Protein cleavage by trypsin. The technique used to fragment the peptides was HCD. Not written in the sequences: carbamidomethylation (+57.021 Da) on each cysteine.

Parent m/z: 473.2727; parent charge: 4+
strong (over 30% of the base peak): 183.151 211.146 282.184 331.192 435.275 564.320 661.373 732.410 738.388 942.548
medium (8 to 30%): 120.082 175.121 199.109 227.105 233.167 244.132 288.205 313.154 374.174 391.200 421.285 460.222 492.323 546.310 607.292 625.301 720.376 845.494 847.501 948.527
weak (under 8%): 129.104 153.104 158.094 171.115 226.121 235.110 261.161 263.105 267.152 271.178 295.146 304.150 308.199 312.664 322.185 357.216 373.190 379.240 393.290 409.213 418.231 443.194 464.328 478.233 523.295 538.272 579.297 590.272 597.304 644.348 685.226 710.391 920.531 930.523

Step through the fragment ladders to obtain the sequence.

The precursor is at m/z 473.2727, its charge is 4+, and its neutral mass is 1889.062 Da.

y series, C-terminal residue first, counted from water plus a proton (19.018):
y1 175.121: +156.103 = R
y2 288.205: +113.084 = L/I
y3 435.275: +147.070 = F
y4 564.320: +129.045 = E
y5 661.373: +97.053 = P
y6 732.410: +71.037 = A
y7 845.494: +113.084 = L/I
y8 942.548: +97.054 = P
The whole peptide (MH+) lies 947.52 above the last y ion, matching an unresolved gap

b ladder, starting at 1.007 for a proton, read from the N-terminus:
b2 244.132: +243.125 = possibly D + K, or R + S
b3 391.200: +147.068 = F
b4 538.272: +147.072 = F
b5 625.301: +87.029 = S
b6 738.388: +113.087 = L/I
b8 948.527: +210.139 = possibly L/I + P

These steps get as far as [243.125 Da]FFSL[210.139 Da]PLAPEFLR, leaving the gaps open. L = Leu or Ile.

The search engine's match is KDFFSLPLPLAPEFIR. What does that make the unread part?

243.125 = KD (calculated 243.122)
210.139 = PL (calculated 210.137)
Total: 1889.045 Da calculated, 1889.062 Da from the precursor.

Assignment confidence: near certain, 99%
Assignments: LP-CO internal 183.151, y5 661.373, LP internal 211.146, y5++ 331.192, y6 732.410, y8 942.548, y3 435.275, y4 564.320, PLA internal 282.184, b6 738.388, b5 625.301, b5-H2O 607.292, imm. F 120.082, y1 175.121, y7 845.494, b8 948.527, b2-NH3 227.105, b2 244.132, LPLP internal 421.285, b3 391.200, PLPLA internal 492.323, y2 288.205, b5++ 313.154, y4-H2O 546.310, FI-CO internal 233.167, b6-H2O 720.376, b3-NH3 374.174, PLP internal 308.199, b4 538.272, y5-H2O++ 322.185, y5-NH3 644.348, b5-H2O++ 304.150, a6 710.391, b3-H2O 373.190, FS internal 235.110, a5 597.304, b2-H2O 226.121, FF-CO internal 267.152, y2-NH3 271.178, DF internal 263.105, FF internal 295.146, b9++ 523.295, FI internal 261.161, b8-H2O 930.523, PLAP internal 379.240, y1-NH3 158.094, a8 920.531